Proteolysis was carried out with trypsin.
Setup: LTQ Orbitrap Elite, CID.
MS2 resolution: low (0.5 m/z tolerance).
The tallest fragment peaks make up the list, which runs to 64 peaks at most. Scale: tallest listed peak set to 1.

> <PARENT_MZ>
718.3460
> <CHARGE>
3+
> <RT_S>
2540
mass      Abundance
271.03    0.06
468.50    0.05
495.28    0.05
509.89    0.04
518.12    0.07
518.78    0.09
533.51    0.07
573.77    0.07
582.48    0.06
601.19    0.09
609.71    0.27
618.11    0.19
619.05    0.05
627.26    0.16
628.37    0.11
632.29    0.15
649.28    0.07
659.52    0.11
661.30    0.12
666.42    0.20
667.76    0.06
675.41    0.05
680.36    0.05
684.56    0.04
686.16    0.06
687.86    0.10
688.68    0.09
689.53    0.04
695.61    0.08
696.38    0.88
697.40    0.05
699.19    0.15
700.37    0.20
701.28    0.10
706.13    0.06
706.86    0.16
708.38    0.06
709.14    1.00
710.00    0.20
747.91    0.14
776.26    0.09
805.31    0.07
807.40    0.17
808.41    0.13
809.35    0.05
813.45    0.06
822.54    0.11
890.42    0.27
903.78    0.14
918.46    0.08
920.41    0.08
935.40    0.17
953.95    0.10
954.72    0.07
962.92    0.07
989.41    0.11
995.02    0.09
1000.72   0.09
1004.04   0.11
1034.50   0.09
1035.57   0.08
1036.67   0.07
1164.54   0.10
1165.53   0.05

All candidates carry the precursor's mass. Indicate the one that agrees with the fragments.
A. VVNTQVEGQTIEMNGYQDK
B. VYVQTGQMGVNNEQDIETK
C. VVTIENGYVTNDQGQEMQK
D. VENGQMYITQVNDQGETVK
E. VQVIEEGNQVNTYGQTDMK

Which one? D, VENGQMYITQVNDQGETVK.

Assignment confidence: 99%
Matched peaks: y8+ = 890.42; y11++ = 609.71; y12++ = 666.42; b8+ = 935.40; b11++ = 632.29; y13++ = 747.91; b16++ = 903.78; y6+ = 661.30; y9+ = 989.41; b18++ = 1004.04; b10+ = 1164.54; b9++ = 518.78; b18-H2O++ = 995.02; y7+ = 776.26; b8-NH3+ = 918.46; b10-H2O++ = 573.77; b7-NH3+ = 805.31; y17++ = 962.92; y14++ = 813.45; b10+ isotope = 1165.53; y9++ = 495.28; b12-H2O++ = 680.36; b9-H2O++ = 509.89